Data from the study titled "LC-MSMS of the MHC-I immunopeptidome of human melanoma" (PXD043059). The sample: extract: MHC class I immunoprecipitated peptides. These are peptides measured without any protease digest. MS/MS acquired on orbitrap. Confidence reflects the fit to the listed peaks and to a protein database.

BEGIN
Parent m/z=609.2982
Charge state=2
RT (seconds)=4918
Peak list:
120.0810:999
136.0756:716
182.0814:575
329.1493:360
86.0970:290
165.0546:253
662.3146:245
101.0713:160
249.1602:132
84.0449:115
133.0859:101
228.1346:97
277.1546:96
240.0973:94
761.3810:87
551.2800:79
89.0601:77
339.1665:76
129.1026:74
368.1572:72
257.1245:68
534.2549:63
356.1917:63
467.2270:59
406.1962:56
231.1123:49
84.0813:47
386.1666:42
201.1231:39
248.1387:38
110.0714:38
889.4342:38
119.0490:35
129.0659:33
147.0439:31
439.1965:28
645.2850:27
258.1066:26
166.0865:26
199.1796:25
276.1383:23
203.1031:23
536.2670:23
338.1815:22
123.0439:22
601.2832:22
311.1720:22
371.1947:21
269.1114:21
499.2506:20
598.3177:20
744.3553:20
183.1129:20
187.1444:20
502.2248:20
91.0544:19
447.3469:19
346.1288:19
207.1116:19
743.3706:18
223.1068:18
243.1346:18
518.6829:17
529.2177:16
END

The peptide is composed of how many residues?
Residues: 9.

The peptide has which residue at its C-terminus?
The residue is tyrosine (Y).

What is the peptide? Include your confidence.
YLEQQVQFY
How sure: firm, 99%

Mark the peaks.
{"120.08": "F immonium", "136.08": "Y immonium", "182.08": "y1", "329.15": "y2", "86.10": "L/I immonium", "662.31": "b5", "101.07": "Q immonium", "249.16": "a2", "84.04": "E-H2O immonium", "228.13": "internal QV", "277.15": "b2", "240.10": "internal EQ-H2O", "761.38": "b6", "368.16": "internal EQQ-H2O", "257.12": "internal QQ", "534.25": "b4", "356.19": "internal QQV", "406.20": "b3", "386.17": "internal EQQ", "889.43": "b7", "439.20": "y3-H2O", "645.29": "b5-NH3", "258.11": "internal EQ", "371.19": "internal LEQ", "499.25": "internal LEQQ", "744.36": "b6-NH3", "743.37": "b6-H2O", "243.13": "internal LE"}

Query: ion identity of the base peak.
The peak at m/z 120.0810 is the ion F immonium, which here means the immonium ion of phenylalanine.